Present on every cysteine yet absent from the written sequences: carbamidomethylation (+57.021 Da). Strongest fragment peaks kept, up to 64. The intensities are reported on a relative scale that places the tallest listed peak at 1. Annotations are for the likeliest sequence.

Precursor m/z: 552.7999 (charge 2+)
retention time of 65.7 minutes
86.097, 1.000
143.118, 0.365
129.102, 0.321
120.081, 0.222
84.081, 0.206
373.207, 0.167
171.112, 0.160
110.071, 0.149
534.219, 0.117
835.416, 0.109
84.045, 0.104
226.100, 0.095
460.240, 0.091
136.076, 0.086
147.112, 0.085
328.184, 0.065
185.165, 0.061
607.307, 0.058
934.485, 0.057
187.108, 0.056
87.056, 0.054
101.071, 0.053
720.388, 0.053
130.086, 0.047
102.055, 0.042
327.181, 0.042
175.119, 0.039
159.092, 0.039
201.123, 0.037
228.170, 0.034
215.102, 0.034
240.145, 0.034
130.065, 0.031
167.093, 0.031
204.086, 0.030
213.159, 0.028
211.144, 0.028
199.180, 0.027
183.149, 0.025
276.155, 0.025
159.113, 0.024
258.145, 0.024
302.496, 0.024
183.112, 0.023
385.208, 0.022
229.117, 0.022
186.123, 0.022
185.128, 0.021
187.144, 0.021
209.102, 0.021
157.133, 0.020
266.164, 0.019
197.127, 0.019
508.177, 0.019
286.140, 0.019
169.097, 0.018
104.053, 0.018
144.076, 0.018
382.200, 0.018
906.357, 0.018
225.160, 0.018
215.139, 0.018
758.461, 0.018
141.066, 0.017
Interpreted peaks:
147.112  y1
276.155  y2
373.207  y3
460.240  y4
607.307  y5
720.388  y6
835.416  y7
934.485  y8
171.112  b2
385.208  b4
129.102  y1-H2O
130.086  y1-NH3
258.145  y2-H2O
143.118  a2
185.165  int LV-CO
187.108  int VD-CO
201.123  int DL-CO
213.159  int LV
215.102  int VD
229.117  int DL
328.184  int LVD
84.045  immonium E-H2O
84.081  immonium K-NH3
86.097  immonium L/I
102.055  immonium E
120.081  immonium F
Peptide candidates:
1) GLVDLFSPEK - 99%
Modified residues: none; Formula: C51H81N11O16; Calculated monoisotopic mass: 1103.5863 Da; Cleavages seen: 8 of 9; Species: Homo sapiens; Peptide ends: one end was not made by the enzyme; Order taken from the database: G1-L2

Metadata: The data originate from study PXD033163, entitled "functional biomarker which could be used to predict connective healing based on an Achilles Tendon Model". Taxon: Homo sapiens. Recorded for this sample: material: Achilles tendon biopsy; clinical group: acute Achilles tendon rupture; method: C18 nanoLC, Q Exactive HF, data-dependent HCD. Digestion enzyme: trypsin. Fragment ions were generated by HCD.